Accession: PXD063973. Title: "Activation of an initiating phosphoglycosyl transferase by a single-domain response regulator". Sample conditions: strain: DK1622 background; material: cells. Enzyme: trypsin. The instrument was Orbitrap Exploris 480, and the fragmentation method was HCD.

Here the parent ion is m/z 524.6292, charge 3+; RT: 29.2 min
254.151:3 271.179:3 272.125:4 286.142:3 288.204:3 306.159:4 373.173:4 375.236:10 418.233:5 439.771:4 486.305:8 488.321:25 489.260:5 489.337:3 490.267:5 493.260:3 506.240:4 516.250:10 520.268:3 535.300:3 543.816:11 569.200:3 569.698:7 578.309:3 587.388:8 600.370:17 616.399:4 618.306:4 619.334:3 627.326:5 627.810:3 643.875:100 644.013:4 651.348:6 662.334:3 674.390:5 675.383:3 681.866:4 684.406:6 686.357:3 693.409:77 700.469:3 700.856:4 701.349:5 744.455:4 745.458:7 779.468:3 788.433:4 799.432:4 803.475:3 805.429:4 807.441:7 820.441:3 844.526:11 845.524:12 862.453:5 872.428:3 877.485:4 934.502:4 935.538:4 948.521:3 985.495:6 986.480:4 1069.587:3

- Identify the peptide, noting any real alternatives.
  1. GEVSLDRDLVLSLR (confidence 0.99)

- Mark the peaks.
  y2 288.204 | y3 375.236 | y4 488.321 | y5 587.388 | y6 700.469 | y8(2+) 486.305 | y9(2+) 543.816 | y11(2+) 643.875 | y12(2+) 693.409 | b3 286.142 | b4 373.173 | b9 985.495 | b9(2+) 493.260 | y2-NH3 271.179 | y9-NH3(2+) 535.300 | y12-H2O(2+) 684.406

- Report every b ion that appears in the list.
  b3, b4 and b9.